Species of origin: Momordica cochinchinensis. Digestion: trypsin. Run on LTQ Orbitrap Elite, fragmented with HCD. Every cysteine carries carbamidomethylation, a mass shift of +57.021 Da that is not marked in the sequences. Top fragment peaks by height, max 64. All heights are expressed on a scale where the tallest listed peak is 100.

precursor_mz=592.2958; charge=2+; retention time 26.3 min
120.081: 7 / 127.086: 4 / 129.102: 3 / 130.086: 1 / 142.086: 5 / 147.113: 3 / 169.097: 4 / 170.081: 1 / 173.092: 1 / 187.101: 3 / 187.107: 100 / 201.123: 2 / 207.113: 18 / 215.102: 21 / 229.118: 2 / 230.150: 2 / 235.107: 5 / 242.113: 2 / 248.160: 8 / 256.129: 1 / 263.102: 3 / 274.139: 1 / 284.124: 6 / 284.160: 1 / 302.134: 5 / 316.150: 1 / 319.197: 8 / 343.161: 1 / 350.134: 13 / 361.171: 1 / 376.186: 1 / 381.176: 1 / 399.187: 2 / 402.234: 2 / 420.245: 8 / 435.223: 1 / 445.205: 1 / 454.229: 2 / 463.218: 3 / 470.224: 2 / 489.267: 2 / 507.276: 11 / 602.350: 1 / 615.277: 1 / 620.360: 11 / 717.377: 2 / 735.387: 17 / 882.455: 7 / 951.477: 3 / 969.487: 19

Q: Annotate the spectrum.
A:
immonium F 120.081
y1-H2O 129.102
y1-NH3 130.086
y1 147.113
internal TA 173.092
a2 187.107
internal LS 201.123
internal SF-CO 207.113
b2 215.102
internal DL 229.118
y2-H2O 230.150
internal SF 235.107
y2 248.160
internal FD 263.102
a3 274.139
b3-H2O 284.124
b3 302.134
internal DLS 316.150
y3 319.197
internal SFD 350.134
internal STAT 361.171
internal FDL 376.186
y4-H2O 402.234
y4 420.245
internal SFDL 463.218
y5-H2O 489.267
y5 507.276
y6-H2O 602.350
y6 620.360
y7-H2O 717.377
y7 735.387
y8 882.455
y9-H2O 951.477
y9 969.487

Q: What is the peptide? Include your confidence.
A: DVSFDLSTATK
Match confidence: 0.99

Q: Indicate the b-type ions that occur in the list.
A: b2 and b3.

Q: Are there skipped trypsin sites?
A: No missed sites.

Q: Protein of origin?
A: rRNA N-glycosylase (LOC111023554, A0A6J1DUC7, Momordica charantia), residues 24 to 34.

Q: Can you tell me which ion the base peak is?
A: Ion: a2. m/z: 187.107. Corresponds to the first 2 residues (DV), charge 1+, minus CO.